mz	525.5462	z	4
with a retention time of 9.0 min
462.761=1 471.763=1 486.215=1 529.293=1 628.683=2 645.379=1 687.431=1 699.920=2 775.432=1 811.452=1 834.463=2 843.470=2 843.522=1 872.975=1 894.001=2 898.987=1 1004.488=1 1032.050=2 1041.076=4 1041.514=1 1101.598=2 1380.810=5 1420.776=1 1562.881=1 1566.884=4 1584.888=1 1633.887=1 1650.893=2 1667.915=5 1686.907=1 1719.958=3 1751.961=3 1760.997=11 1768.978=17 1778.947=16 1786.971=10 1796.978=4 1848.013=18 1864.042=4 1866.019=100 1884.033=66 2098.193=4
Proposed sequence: SKPTTADNKVVDRRRIRS
Match confidence: very likely
Formula: C86H155N33O28
Intensity explained: 72%
Bond coverage: 7 of 17
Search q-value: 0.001
From protein: Microtubule-associated protein 6 (Map6, Q63560)
Position in protein: 520-537
Species: Rattus norvegicus
Measured neutral mass: 2098.156 Da
What each peak is:
- y5, 687.431
- y6, 843.522
- y11(2+), 699.920
- y13, 1584.888
- y14(2+), 843.470
- y15, 1786.971
- y15(2+), 894.001
- y16, 1884.033
- y16(3+), 628.683
- y16(4+), 471.763
- y11-H2O, 1380.810
- y13-H2O, 1566.884
- y14-H2O, 1667.915
- y14-H2O(2+), 834.463
- y15-H2O, 1768.978
- y16-H2O, 1866.019
- PTTAD internal, 486.215

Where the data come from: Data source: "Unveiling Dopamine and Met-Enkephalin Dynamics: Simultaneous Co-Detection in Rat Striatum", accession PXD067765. This sample is of Rattus norvegicus origin. Sample details: material: striatal slice releasate; extract: C18 microbead capture. These peptides were analyzed without prior protease digestion. Instrument | timsTOF Pro 2.